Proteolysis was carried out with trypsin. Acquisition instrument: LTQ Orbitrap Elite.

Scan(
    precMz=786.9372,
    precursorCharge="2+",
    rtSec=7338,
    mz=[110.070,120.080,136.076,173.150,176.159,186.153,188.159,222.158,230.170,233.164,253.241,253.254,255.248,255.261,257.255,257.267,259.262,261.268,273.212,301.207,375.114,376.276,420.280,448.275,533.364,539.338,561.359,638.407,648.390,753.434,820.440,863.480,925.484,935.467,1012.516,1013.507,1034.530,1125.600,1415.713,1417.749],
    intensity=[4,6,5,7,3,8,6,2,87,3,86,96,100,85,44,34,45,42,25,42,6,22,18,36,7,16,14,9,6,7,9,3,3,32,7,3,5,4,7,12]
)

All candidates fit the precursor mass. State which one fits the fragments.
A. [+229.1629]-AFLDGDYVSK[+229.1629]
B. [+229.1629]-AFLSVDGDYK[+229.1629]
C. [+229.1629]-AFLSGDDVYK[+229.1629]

Pick C, [+229.1629]-AFLSGDDVYK[+229.1629]. The matched b and y ions number 6 for A, 10 for B and 14 for C.

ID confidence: almost certain, 99%
Interpreted peaks: 230.170 [cleaved tag], 301.207 [b1], 448.275 [b2], 935.467 [b7], 273.212 [a1], 376.276 [y1], 420.280 [a2], 539.338 [y2], 561.359 [b3], 638.407 [y3], 820.440 [b6], 533.364 [a3], 753.434 [y4], 1012.516 [y7], 648.390 [b4], 375.114 [int(SGDD)], 120.080 [imm. F], 1034.530 [b8], 136.076 [imm. Y], 1125.600 [y8], 925.484 [y6]